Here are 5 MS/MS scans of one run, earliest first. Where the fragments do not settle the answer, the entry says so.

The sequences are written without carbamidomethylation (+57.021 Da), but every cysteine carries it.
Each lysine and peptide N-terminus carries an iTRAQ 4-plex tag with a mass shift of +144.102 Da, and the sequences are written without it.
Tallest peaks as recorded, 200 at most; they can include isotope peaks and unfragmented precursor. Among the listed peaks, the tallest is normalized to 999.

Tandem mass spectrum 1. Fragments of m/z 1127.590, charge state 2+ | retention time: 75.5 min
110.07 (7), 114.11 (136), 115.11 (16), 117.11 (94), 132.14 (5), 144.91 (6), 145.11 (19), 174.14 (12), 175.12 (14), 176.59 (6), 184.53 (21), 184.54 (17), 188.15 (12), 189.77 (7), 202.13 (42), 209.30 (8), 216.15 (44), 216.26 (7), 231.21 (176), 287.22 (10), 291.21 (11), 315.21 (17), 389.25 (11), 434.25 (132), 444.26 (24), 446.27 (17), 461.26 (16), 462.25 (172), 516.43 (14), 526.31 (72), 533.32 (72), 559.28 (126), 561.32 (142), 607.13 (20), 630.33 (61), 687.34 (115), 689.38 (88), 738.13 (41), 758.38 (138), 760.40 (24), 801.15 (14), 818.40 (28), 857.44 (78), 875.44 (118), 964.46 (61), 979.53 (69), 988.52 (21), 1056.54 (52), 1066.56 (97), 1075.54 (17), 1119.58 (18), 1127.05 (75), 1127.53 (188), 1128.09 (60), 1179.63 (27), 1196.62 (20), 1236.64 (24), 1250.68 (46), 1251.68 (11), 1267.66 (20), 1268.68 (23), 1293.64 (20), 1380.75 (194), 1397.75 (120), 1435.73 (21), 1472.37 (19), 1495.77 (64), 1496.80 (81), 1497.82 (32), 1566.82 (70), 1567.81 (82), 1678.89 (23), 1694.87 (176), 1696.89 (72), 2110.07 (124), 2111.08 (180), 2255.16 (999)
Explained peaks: 175.12 -> y1 | 446.27 -> y4 | 979.53 -> y9 | 1066.56 -> y10 | 1179.63 -> y11 | 1250.68 -> y12 | 1397.75 -> y13 | 1496.80 -> y14 | 216.15 -> b1 | 315.21 -> b2 | 444.26 -> b3 | 559.28 -> b4 | 630.33 -> b5 | 687.34 -> b6 | 758.38 -> b7 | 857.44 -> b8 | 1075.54 -> b10 | 1678.89 -> y17-NH3 | 188.15 -> a1 | 287.22 -> a2 | 110.07 -> imm H | 145.11 -> tag ion | 114.11 -> tag reporter | 115.11 -> tag reporter | 117.11 -> tag reporter | 1251.68 -> y12 isotope
Best candidate: AVEDAGAVFAISPGLHESLAR
Confidence: 90%
Molecular formula: C97[13C]3H160N27[15N]O31
Bond coverage: 14 of 20
Neutral mass: 2253.165 Da

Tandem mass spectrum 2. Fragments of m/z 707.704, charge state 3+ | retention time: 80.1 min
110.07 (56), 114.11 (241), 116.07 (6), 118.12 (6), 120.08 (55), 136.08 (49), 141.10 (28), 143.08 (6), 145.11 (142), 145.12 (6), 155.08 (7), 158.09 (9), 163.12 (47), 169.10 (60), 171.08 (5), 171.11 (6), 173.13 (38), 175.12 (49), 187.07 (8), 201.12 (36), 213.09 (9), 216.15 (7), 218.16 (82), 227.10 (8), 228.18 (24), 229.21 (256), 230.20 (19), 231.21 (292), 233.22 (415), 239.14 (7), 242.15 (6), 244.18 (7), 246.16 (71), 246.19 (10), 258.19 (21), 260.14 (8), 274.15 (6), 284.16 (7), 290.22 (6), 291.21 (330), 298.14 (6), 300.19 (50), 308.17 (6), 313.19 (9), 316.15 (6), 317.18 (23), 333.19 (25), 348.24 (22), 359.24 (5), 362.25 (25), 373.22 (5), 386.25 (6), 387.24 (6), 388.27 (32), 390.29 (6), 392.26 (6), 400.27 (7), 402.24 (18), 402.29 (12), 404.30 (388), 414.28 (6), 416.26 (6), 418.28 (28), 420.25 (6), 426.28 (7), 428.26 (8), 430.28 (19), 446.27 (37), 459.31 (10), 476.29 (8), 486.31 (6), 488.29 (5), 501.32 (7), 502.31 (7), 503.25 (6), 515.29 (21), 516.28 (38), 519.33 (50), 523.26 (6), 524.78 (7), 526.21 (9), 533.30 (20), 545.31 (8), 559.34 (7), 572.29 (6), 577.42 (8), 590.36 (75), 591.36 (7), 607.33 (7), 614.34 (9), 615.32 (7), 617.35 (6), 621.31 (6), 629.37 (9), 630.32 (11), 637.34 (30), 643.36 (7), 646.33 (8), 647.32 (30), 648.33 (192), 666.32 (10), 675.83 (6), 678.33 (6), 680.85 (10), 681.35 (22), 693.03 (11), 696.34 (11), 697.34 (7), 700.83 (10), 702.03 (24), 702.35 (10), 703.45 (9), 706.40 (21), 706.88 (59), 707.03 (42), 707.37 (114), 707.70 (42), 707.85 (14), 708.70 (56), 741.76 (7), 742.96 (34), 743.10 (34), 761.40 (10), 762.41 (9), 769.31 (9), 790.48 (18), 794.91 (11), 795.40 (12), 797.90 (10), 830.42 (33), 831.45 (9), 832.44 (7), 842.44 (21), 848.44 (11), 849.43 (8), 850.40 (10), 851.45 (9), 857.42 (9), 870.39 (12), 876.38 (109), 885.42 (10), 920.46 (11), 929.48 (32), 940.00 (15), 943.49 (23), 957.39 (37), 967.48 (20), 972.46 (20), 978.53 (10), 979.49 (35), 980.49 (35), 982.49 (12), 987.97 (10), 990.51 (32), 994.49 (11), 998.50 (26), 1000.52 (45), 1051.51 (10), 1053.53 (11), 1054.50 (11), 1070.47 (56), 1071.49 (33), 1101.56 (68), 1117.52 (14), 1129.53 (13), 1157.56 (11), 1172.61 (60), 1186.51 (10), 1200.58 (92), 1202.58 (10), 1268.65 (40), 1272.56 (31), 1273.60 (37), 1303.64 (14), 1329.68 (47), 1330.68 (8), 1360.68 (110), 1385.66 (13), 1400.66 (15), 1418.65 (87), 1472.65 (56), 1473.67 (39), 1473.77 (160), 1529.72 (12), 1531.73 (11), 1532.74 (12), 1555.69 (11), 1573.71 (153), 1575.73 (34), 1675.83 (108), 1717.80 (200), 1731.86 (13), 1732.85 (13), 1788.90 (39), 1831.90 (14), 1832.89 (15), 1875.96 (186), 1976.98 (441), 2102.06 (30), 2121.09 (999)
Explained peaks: -
Best candidate: unknown
Neutral mass: 2120.090 Da

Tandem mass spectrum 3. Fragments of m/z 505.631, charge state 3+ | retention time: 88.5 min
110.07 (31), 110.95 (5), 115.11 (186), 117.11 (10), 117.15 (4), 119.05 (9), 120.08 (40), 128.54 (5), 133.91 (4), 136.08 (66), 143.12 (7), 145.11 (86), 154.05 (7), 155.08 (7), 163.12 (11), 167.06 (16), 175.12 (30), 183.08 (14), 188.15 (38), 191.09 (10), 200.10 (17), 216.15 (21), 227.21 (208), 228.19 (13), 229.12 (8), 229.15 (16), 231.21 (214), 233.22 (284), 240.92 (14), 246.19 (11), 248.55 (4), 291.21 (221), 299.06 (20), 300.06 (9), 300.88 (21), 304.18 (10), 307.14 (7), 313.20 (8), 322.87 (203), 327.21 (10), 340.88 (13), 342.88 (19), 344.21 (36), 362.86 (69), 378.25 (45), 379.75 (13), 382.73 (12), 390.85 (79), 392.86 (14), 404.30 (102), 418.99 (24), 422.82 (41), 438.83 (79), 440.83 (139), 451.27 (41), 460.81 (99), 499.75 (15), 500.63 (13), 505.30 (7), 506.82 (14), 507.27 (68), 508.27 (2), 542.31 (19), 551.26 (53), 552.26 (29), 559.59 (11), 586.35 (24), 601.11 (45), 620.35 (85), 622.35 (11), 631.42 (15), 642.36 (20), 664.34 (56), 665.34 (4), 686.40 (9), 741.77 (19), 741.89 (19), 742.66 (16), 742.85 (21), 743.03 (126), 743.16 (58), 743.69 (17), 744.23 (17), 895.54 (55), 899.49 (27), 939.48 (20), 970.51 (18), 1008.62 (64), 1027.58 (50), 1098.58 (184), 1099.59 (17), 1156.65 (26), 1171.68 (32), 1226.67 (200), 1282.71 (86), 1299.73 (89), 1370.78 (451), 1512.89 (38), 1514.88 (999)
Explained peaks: 291.21 -> y1 | 404.30 -> y2 | 895.54 -> y6 | 1008.62 -> y7 | 1171.68 -> y8 | 586.35 -> y8 2+ | 1299.73 -> y9 | 216.15 -> b1 | 344.21 -> b2 | 507.27 -> b3 | 620.35 -> b4 | 1282.71 -> y9-NH3 | 188.15 -> a1 | 1514.88 -> prec | 136.08 -> imm Y | 145.11 -> tag ion | 115.11 -> tag reporter | 117.11 -> tag reporter | 508.27 -> b3 isotope
Best candidate: AQYLLENLLK and a sodium ion in place of a proton (+21.982 Da), position not fixed by the fragments
Confidence: 90%
Neutral mass: 1513.871 Da

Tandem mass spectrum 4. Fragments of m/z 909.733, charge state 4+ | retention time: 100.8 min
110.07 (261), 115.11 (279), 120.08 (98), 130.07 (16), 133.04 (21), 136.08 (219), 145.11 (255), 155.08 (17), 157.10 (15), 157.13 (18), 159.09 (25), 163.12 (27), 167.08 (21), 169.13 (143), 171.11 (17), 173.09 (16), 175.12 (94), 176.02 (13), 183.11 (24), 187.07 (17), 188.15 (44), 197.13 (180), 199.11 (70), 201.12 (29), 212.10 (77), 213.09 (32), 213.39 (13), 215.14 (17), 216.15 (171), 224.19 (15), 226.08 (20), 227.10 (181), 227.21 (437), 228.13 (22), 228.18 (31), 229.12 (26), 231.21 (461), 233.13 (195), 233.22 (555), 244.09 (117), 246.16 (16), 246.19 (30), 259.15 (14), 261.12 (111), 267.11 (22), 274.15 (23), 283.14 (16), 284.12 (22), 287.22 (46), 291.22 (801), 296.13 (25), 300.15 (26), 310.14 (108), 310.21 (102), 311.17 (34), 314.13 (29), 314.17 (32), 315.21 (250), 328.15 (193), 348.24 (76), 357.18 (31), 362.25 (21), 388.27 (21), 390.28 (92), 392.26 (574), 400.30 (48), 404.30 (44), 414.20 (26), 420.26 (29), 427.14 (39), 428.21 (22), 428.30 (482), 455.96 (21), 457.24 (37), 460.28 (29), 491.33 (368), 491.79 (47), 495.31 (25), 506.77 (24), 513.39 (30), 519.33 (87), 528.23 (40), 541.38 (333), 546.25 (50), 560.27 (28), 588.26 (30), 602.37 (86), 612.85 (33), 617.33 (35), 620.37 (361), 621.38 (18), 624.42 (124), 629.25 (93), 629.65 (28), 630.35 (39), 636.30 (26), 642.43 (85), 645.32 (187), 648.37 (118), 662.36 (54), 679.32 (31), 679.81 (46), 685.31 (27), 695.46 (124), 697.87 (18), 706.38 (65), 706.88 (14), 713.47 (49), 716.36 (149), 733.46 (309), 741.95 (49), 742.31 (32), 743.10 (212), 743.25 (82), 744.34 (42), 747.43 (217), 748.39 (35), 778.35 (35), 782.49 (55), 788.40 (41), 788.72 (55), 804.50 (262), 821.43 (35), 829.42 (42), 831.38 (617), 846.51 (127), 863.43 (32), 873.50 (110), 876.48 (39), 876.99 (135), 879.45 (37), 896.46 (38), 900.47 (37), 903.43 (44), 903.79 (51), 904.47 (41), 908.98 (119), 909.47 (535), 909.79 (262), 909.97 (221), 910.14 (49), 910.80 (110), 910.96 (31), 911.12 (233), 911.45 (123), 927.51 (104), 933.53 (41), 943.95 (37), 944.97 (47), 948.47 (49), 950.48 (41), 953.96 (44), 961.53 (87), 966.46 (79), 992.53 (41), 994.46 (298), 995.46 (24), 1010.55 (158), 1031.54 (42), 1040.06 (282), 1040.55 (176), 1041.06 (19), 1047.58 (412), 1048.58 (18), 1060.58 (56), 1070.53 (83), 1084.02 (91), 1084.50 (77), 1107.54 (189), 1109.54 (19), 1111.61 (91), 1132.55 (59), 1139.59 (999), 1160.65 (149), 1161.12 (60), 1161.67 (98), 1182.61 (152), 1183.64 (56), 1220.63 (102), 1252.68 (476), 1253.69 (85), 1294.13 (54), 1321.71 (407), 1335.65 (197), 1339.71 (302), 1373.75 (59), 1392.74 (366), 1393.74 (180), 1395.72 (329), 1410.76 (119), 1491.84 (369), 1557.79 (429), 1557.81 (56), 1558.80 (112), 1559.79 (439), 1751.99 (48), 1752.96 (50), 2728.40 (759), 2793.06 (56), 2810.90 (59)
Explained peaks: 291.22 -> y1 | 392.26 -> y2 | 491.33 -> y3 | 620.37 -> y4 | 733.46 -> y5 | 804.50 -> y6 | 1047.58 -> y8 | 1040.06 -> y17 2+ | 216.15 -> b1 | 315.21 -> b2 | 428.30 -> b3 | 541.38 -> b4 | 642.43 -> b5 | 713.47 -> b6 | 873.50 -> b7 | 1010.55 -> b8 | 1139.59 -> b9 | 1252.68 -> b10 | 1339.71 -> b11 | 1410.76 -> b12 | 1557.79 -> b13 | 903.43 -> b15 2+ | 953.96 -> b16 2+ | 1084.02 -> b18 2+ | 1132.55 -> b19 2+ | 602.37 -> y4-H2O | 1031.54 -> y17-NH3 2+ | 624.42 -> b5-H2O | 695.46 -> b6-H2O | 1321.71 -> b11-H2O | 1392.74 -> b12-H2O | 188.15 -> a1 | 287.22 -> a2 | 400.30 -> a3 | 513.39 -> a4 | 1111.61 -> a9 | 155.08 -> internal-TA-H2O | 169.13 -> internal-PV-CO | 171.11 -> internal-TP-CO | 173.09 -> internal-TA | 183.11 -> internal-LS-H2O | 197.13 -> internal-PV | 199.11 -> internal-TP | 201.12 -> internal-LS | 215.14 -> internal-LT | 226.08 -> internal-NE-H2O | 228.13 -> internal-IN | 229.12 -> internal-EV | 233.13 -> internal-PY-CO | 244.09 -> internal-NE | 261.12 -> internal-PY | 267.11 -> internal-HE | 310.21 -> internal-PVI | 314.17 -> internal-EAI | 357.18 -> internal-INE | 427.14 -> internal-CHE | 428.21 -> internal-INEA | 457.24 -> internal-PYPV | 110.07 -> imm H | 133.04 -> imm C(cam) | 136.08 -> imm Y | 145.11 -> tag ion | 115.11 -> tag reporter | 621.38 -> y4 isotope | 1048.58 -> y8 isotope | 1253.69 -> b10 isotope | 1393.74 -> b12-H2O isotope | 1558.80 -> b13 isotope
Best candidate: AVLLTACHELSAM[Oxidation]PETPYPVIINEAIEVTK, carrying a sodium ion in place of a proton (+21.982 Da) at an undetermined site
Confidence: 90%
Neutral mass: 3634.903 Da

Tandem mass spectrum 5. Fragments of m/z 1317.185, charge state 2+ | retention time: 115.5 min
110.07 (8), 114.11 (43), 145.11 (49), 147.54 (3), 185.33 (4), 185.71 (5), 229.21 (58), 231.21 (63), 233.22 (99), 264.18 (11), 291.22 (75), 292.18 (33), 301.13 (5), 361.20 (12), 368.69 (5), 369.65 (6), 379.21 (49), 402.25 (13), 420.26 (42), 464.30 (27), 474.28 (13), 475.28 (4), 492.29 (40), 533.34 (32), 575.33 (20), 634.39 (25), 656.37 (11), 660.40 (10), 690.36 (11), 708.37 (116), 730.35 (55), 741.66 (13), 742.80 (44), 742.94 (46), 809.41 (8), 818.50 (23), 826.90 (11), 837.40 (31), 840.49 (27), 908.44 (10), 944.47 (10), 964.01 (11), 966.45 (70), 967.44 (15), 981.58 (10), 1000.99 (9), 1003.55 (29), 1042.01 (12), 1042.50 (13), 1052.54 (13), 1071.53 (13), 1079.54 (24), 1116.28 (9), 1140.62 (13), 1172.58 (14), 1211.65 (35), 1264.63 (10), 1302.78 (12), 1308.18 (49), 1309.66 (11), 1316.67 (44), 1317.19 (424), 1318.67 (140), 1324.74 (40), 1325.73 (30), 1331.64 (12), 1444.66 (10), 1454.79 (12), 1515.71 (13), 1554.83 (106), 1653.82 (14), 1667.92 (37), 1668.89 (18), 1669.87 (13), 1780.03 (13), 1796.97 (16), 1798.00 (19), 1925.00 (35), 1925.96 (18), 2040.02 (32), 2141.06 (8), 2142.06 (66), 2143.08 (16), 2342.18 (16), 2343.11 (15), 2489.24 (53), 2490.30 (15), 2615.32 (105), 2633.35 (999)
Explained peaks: -
Best candidate: none found
Neutral mass: 2632.355 Da

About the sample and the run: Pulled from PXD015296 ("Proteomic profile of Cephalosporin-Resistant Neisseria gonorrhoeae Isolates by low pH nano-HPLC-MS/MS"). Sampled organism(s): Neisseria gonorrhoeae. The study compares the whole-cell proteomes of three extended-spectrum cephalosporin-resistant Neisseria gonorrhoeae clinical isolates with the susceptible reference strain ATCC 49226 to explore resistance mechanisms. All four strains were labelled with iTRAQ 4plex, mixed, and fractionated by high-pH reversed-phase chromatography before low-pH nano-LC-MS/MS. Sample details: material: cells; medium: GC agar; time: 20 h growth; extract: whole-cell lysate, tryptic peptides; itraq channels: reference strain ATCC 49226 (114) and three cephalosporin-resistant clinical isolates (115, 116, 117). Digestion of the proteins employed trypsin. The data come from Q Exactive.